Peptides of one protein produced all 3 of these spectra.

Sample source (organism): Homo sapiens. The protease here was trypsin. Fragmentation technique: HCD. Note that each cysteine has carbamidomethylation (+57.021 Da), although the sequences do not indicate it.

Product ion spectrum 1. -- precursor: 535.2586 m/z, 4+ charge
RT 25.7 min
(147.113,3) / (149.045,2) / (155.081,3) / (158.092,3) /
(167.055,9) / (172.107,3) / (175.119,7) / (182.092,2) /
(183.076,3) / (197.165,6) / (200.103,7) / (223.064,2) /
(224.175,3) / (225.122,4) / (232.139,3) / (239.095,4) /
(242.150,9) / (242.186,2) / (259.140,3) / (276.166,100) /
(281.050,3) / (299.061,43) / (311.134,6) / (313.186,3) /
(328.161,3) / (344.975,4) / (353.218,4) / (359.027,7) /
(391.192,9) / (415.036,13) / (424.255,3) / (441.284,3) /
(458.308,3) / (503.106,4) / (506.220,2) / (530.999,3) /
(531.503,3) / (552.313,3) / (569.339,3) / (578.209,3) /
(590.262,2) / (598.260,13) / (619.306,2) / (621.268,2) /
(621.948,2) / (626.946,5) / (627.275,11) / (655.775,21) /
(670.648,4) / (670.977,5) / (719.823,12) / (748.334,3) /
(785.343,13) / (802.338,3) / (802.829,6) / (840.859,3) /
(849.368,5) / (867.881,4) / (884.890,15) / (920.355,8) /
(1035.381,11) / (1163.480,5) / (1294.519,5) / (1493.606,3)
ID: KLQAQMKDCMRELDDTR
Probability: 99%
Peak assignments:
(147.113,3) n/a / (149.045,2) n/a / (155.081,3) n/a / (158.092,3) y(1)-NH3 /
(167.055,9) n/a / (172.107,3) internal QA-CO / (175.119,7) y(1) / (182.092,2) n/a /
(183.076,3) n/a / (197.165,6) n/a / (200.103,7) internal QA / (223.064,2) n/a /
(224.175,3) b(2)-H2O / (225.122,4) n/a / (232.139,3) n/a / (239.095,4) n/a /
(242.150,9) internal LQ / (242.186,2) b(2) / (259.140,3) y(2)-NH3 / (276.166,100) y(2) /
(281.050,3) n/a / (299.061,43) n/a / (311.134,6) n/a / (313.186,3) internal LQA /
(328.161,3) internal QAQ / (344.975,4) n/a / (353.218,4) b(3)-NH3 / (359.027,7) n/a /
(391.192,9) y(3) / (415.036,13) n/a / (424.255,3) b(4)-NH3 / (441.284,3) b(4) /
(458.308,3) n/a / (503.106,4) n/a / (506.220,2) y(4) / (530.999,3) parent-NH3^4+ /
(531.503,3) n/a / (552.313,3) b(5)-NH3 / (569.339,3) b(5) / (578.209,3) n/a /
(590.262,2) y(14)^3+ / (598.260,13) y(9)^2+ / (619.306,2) y(5) / (621.268,2) n/a /
(621.948,2) n/a / (626.946,5) n/a / (627.275,11) n/a / (655.775,21) y(10)^2+ /
(670.648,4) y(16)^3+ / (670.977,5) y(16)^3+ iso1 / (719.823,12) y(11)^2+ / (748.334,3) n/a /
(785.343,13) y(12)^2+ / (802.338,3) n/a / (802.829,6) n/a / (840.859,3) y(13)-NH3^2+ /
(849.368,5) y(13)^2+ / (867.881,4) n/a / (884.890,15) y(14)^2+ / (920.355,8) n/a /
(1035.381,11) n/a / (1163.480,5) n/a / (1294.519,5) n/a / (1493.606,3) n/a

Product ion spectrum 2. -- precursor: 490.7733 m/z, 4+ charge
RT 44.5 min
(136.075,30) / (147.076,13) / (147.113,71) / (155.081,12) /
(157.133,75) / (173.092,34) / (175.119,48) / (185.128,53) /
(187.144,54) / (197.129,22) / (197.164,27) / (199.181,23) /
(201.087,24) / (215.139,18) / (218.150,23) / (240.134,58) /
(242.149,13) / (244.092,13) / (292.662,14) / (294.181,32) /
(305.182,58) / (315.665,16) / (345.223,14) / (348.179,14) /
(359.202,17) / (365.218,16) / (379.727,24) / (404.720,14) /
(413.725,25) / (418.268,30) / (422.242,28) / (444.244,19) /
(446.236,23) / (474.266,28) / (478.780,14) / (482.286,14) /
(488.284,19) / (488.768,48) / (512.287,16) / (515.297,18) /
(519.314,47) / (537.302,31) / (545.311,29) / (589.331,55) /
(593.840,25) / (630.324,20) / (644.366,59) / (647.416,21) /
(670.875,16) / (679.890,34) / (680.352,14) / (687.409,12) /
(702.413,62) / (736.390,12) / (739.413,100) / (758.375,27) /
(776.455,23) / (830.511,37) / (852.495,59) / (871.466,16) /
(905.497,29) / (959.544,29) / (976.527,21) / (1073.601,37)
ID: [-17.0265]-QKKFDQLLAEEKTISAK
Probability: 99%
Peak assignments:
(136.075,30) n/a / (147.076,13) n/a / (147.113,71) y(1) / (155.081,12) n/a /
(157.133,75) n/a / (173.092,34) n/a / (175.119,48) n/a / (185.128,53) n/a /
(187.144,54) n/a / (197.129,22) n/a / (197.164,27) n/a / (199.181,23) n/a /
(201.087,24) n/a / (215.139,18) n/a / (218.150,23) y(2) / (240.134,58) b(2) /
(242.149,13) n/a / (244.092,13) n/a / (292.662,14) n/a / (294.181,32) n/a /
(305.182,58) y(3) / (315.665,16) b(5)^2+ / (345.223,14) n/a / (348.179,14) n/a /
(359.202,17) n/a / (365.218,16) n/a / (379.727,24) y(7)-H2O^2+ / (404.720,14) n/a /
(413.725,25) n/a / (418.268,30) y(4) / (422.242,28) n/a / (444.244,19) y(8)-H2O^2+ /
(446.236,23) n/a / (474.266,28) n/a / (478.780,14) n/a / (482.286,14) n/a /
(488.284,19) n/a / (488.768,48) y(9)^2+ / (512.287,16) n/a / (515.297,18) b(4) /
(519.314,47) y(5) / (537.302,31) n/a / (545.311,29) y(10)^2+ / (589.331,55) n/a /
(593.840,25) n/a / (630.324,20) b(5) / (644.366,59) n/a / (647.416,21) n/a /
(670.875,16) n/a / (679.890,34) n/a / (680.352,14) n/a / (687.409,12) n/a /
(702.413,62) n/a / (736.390,12) n/a / (739.413,100) n/a / (758.375,27) b(6) /
(776.455,23) y(7) / (830.511,37) n/a / (852.495,59) n/a / (871.466,16) b(7) /
(905.497,29) y(8) / (959.544,29) n/a / (976.527,21) y(9) / (1073.601,37) n/a
Likely co-fragmented peptide: LATLNEKLTALER (3+), giving 175.119: y(1), 185.128: b(2), 488.284: y(4), 589.331: y(5), 702.413: y(6), 830.511: y(7), 959.544: y(8)

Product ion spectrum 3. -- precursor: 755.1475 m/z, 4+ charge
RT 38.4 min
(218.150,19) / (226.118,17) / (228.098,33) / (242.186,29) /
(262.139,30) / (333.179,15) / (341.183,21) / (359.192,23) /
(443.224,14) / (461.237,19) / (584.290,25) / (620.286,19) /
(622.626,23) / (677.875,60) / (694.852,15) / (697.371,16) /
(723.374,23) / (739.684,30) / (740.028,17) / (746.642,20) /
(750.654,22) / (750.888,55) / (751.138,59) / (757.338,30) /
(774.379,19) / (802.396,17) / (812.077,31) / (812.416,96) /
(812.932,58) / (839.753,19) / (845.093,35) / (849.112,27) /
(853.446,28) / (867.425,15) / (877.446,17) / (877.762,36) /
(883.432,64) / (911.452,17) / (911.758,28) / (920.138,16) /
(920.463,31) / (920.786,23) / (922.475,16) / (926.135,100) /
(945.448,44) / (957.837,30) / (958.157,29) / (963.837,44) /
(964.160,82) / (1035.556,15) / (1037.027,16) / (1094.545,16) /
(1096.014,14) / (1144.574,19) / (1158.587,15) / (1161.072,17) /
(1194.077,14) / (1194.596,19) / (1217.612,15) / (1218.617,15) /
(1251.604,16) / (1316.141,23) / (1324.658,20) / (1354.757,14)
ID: KLKDVLLQVDDERRNAEQYKDQADK
Probability: 99%
Peak assignments:
(218.150,19) n/a / (226.118,17) n/a / (228.098,33) n/a / (242.186,29) b(2) /
(262.139,30) y(2) / (333.179,15) y(3) / (341.183,21) n/a / (359.192,23) n/a /
(443.224,14) y(4)-H2O / (461.237,19) y(4) / (584.290,25) y(14)^3+ / (620.286,19) n/a /
(622.626,23) y(15)^3+ / (677.875,60) n/a / (694.852,15) y(23)^4+ / (697.371,16) n/a /
(723.374,23) n/a / (739.684,30) n/a / (740.028,17) n/a / (746.642,20) n/a /
(750.654,22) parent-H2O^4+ / (750.888,55) parent-NH3^4+ / (751.138,59) parent-NH3^4+ iso1 / (757.338,30) n/a /
(774.379,19) y(19)^3+ / (802.396,17) y(13)-H2O^2+ / (812.077,31) y(20)^3+ / (812.416,96) n/a /
(812.932,58) n/a / (839.753,19) n/a / (845.093,35) y(21)^3+ / (849.112,27) n/a /
(853.446,28) n/a / (867.425,15) y(7) / (877.446,17) n/a / (877.762,36) n/a /
(883.432,64) y(22)^3+ / (911.452,17) n/a / (911.758,28) n/a / (920.138,16) n/a /
(920.463,31) n/a / (920.786,23) n/a / (922.475,16) n/a / (926.135,100) y(23)^3+ /
(945.448,44) n/a / (957.837,30) b(24)^3+ / (958.157,29) n/a / (963.837,44) y(24)^3+ /
(964.160,82) n/a / (1035.556,15) n/a / (1037.027,16) n/a / (1094.545,16) n/a /
(1096.014,14) y(18)-NH3^2+ / (1144.574,19) n/a / (1158.587,15) n/a / (1161.072,17) y(19)^2+ /
(1194.077,14) n/a / (1194.596,19) n/a / (1217.612,15) y(20)^2+ / (1218.617,15) n/a /
(1251.604,16) n/a / (1316.141,23) y(22)-NH3^2+ / (1324.658,20) y(22)^2+ / (1354.757,14) n/a

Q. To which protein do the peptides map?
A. Myosin-9 (MYH9, P35579).